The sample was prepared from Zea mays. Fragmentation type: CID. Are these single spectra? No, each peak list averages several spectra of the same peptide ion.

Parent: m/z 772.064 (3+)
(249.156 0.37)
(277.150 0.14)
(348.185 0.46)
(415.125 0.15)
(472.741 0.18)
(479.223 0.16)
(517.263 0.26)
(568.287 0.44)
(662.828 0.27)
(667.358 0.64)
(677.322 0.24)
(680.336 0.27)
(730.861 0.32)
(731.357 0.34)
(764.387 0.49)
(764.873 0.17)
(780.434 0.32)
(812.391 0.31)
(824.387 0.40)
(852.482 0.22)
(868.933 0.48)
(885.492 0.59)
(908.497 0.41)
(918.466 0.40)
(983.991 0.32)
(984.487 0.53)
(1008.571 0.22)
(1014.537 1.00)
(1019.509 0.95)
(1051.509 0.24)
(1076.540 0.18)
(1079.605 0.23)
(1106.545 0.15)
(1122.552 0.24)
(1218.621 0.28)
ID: YLAMVLYHAGDTAGAIVQQHR (0.99)
Calculated monoisotopic mass: 2313.1688 Da
Share of listed intensity explained: 57%
Cleavages seen: 10 of 20
Peaks accounted for: {"y19 2+": 1019.509, "y5": 667.358, "y18 2+ iso1": 984.487, "y16 2+": 868.933, "b3": 348.185, "y4": 568.287, "y8": 908.497, "y17 2+": 918.466, "b16 2+": 824.387, "a2": 249.156, "y14 2+ iso1": 731.357, "y18 2+": 983.991, "y14 2+": 730.861, "y6": 780.434, "y15 2+": 812.391, "b4": 479.223, "b2": 277.150}